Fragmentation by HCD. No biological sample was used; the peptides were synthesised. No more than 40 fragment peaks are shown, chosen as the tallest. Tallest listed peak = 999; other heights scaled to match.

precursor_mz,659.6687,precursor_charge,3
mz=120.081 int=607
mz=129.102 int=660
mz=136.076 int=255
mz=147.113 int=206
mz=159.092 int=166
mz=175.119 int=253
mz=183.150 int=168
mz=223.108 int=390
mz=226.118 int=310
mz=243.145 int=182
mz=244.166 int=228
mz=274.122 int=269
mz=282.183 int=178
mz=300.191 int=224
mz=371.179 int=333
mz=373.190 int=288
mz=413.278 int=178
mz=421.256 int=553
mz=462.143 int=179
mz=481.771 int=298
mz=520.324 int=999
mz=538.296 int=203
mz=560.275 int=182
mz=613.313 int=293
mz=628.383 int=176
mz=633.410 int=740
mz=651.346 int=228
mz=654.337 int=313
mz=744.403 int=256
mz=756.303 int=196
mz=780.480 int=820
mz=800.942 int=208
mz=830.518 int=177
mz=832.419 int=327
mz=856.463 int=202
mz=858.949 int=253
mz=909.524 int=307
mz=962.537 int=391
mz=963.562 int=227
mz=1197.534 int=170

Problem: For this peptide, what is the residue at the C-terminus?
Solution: Arginine, R.

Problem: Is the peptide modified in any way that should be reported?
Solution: Yes, namely carbamidomethylation on C5.

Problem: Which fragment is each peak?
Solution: 175.12 y1 | 421.26 y3 | 520.32 y4 | 633.41 y5 | 780.48 y6 | 909.52 y7 | 243.15 b2 | 613.31 b5 | 1197.53 b10 | 226.12 b2-NH3 | 274.12 internal-LC(cam) | 120.08 immonium F

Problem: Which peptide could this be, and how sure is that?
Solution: NKPLC(cam)PDNEEFIVFVR - almost certain, 99%

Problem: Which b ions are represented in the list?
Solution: b2, b5 and b10.

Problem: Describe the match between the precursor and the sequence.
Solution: The calculated m/z is 659.6681, so the error is +0.9 ppm.

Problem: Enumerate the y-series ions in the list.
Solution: y1, y3, y4, y5, y6 and y7.